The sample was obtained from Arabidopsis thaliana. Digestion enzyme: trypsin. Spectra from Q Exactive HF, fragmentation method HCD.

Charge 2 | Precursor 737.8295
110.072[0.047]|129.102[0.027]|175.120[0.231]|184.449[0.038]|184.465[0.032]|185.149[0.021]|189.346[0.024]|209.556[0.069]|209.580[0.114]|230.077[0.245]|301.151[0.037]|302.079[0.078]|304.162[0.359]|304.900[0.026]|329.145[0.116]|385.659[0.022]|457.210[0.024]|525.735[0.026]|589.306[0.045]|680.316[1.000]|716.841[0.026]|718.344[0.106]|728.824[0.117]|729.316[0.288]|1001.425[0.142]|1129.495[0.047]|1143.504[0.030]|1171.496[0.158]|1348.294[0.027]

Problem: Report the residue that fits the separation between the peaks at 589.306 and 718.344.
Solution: A gap of 129.038 fits glutamate (E), residue mass 129.043.

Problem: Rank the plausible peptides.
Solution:
1) DNVQGGGEEREER: near certain, 99%

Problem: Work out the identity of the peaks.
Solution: 175.120 (y1) | 230.077 (b2) | 301.151 (a3) | 304.162 (y2) | 329.145 (b3) | 589.306 (y4) | 680.316 (y12++) | 718.344 (y5) | 728.824 (precursor-H2O++) | 729.316 (precursor-NH3++) | 1001.425 (y9-NH3) | 1129.495 (y10-NH3) | 1143.504 (a11) | 1171.496 (b11)